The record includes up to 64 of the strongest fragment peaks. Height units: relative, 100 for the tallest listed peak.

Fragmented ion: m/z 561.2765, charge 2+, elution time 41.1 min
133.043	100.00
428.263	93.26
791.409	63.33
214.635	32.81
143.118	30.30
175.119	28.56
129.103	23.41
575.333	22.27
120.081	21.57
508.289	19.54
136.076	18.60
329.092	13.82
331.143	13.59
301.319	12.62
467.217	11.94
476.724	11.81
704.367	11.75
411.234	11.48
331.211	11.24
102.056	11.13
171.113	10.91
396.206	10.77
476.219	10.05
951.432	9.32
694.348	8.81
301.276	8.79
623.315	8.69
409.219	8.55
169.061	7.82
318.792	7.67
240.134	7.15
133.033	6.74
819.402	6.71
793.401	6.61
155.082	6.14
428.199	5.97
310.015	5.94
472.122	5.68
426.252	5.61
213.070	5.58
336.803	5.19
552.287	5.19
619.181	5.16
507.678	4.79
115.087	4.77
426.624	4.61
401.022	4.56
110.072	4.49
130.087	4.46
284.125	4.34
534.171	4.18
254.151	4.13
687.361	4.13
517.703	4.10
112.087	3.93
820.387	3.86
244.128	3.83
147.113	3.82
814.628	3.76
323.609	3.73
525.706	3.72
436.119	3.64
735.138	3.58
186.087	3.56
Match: GIC(+57.02)PADVAYR
Chance of being right: 0.99
Modified residues: carbamidomethylation on C3
Precursor error: +4.4 ppm
Matched intensity: 46%
Bonds covered: 7 of 9
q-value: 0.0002
Protein match: Collagen alpha-2(XI) chain (COL11A2, P13942)
Location: 52-61
Observed mass: 1120.538 Da
Order not fixed by the main ion series: G1-I2, A8-Y9
Peak labels: 112.087 -> immonium R-17, 133.043 -> immonium C(cam), 136.076 -> immonium Y, 143.118 -> a2, 171.113 -> b2, 175.119 -> y1, 284.125 -> internal-PAD, 331.143 -> b3, 396.206 -> y7^2, 409.219 -> y3, 428.199 -> b4, 467.217 -> y8-18^2, 476.219 -> y8^2, 476.724 -> y8^2 iso1, 508.289 -> y4, 623.315 -> y5, 694.348 -> y6, 791.409 -> y7, 951.432 -> y8

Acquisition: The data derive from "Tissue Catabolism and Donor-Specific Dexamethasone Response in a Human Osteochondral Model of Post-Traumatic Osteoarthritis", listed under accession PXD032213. Organism: Homo sapiens. Experimental condition: material: articular cartilage; clinical group: normal (Collins grade 0-1); treatment: no treatment; time: 21 days culture; medium: low-glucose phenol red-free DMEM. Proteins were subjected to digestion with trypsin. Data were collected with HCD fragmentation on Q Exactive HF-X.